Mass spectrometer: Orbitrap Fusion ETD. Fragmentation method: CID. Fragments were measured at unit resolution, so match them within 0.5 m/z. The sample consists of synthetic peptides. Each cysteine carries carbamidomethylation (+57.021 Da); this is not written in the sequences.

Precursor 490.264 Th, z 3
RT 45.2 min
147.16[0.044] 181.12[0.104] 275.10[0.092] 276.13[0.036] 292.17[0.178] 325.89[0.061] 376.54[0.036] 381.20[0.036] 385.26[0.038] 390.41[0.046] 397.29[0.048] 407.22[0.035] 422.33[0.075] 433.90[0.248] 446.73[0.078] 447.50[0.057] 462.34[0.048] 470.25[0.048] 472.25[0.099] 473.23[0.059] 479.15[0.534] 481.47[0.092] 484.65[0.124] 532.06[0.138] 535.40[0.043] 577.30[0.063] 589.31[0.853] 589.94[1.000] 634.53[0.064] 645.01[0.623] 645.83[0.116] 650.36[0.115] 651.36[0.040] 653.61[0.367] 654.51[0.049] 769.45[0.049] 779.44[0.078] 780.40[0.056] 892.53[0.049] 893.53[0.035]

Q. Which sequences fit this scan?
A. YQDAVLEDIFKK (99%)

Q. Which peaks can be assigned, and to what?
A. 147.16 is y(1); 275.10 is b(2)-NH3 or y(2); 292.17 is b(2); 381.20 is y(6)-H2O²⁺; 390.41 is y(6)²⁺; 407.22 is b(3); 422.33 is y(3); 446.73 is y(7)²⁺; 484.65 is prec-H2O³⁺; 532.06 is y(9)²⁺; 535.40 is y(4); 577.30 is b(5); 589.31 is y(10)²⁺; 650.36 is y(5); 651.36 is y(5) iso1; 653.61 is y(11)²⁺; 779.44 is y(6); 892.53 is y(7); 893.53 is y(7) iso1